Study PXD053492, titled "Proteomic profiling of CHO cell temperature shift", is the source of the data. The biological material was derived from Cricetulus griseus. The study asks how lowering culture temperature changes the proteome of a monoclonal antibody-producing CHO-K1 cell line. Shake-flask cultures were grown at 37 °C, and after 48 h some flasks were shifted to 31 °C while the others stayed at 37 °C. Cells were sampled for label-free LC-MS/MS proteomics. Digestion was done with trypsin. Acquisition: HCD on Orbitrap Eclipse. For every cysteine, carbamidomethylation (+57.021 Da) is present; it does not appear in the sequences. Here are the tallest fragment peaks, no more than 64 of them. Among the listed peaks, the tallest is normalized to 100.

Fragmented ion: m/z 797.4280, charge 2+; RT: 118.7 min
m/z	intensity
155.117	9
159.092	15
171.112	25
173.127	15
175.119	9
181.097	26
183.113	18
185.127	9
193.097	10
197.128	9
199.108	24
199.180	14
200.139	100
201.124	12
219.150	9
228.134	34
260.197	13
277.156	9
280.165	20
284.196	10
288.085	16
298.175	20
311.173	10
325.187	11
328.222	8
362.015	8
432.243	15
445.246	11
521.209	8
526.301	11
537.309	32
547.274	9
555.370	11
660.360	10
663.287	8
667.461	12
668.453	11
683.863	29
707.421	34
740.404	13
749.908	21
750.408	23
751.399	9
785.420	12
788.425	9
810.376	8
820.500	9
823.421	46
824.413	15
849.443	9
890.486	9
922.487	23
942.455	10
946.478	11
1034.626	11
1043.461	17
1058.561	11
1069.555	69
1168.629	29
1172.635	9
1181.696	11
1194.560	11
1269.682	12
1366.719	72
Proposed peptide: NLPTVFVYLDGDIK - near certain
Modified residues: none
Precursor mass error: -2.2 ppm
Matched intensity: 59%
Bond coverage: 11 of 13
Protein match: Phosducin-like protein 3 (Pdcl3, G3HHK4)
Residues: 164-177
Residues the ladder does not order: G11-D12, I13-K14
Annotated peaks:
155.117	9	?
159.092	15	?
171.112	25	PT-CO internal
173.127	15	TV-CO internal
175.119	9	?
181.097	26	PT-H2O internal
183.113	18	TV-H2O internal
185.127	9	?
193.097	10	?
197.128	9	?
199.108	24	PT internal
199.180	14	?
200.139	100	a2
201.124	12	TV internal
219.150	9	?
228.134	34	b2
260.197	13	y2
277.156	9	YL internal
280.165	20	PTV-H2O internal
284.196	10	?
288.085	16	?
298.175	20	PTV internal
311.173	10	?
325.187	11	b3
328.222	8	?
362.015	8	?
432.243	15	y4
445.246	11	PTVF internal
521.209	8	?
526.301	11	?
537.309	32	?
547.274	9	y5
555.370	11	?
660.360	10	y6
663.287	8	?
667.461	12	?
668.453	11	?
683.863	29	y12++
707.421	34	?
740.404	13	y13++
749.908	21	?
750.408	23	?
751.399	9	?
785.420	12	?
788.425	9	precursor-H2O++
810.376	8	?
820.500	9	?
823.421	46	y7
824.413	15	?
849.443	9	?
890.486	9	?
922.487	23	y8
942.455	10	?
946.478	11	?
1034.626	11	?
1043.461	17	?
1058.561	11	?
1069.555	69	y9
1168.629	29	y10
1172.635	9	?
1181.696	11	?
1194.560	11	?
1269.682	12	y11
1366.719	72	y12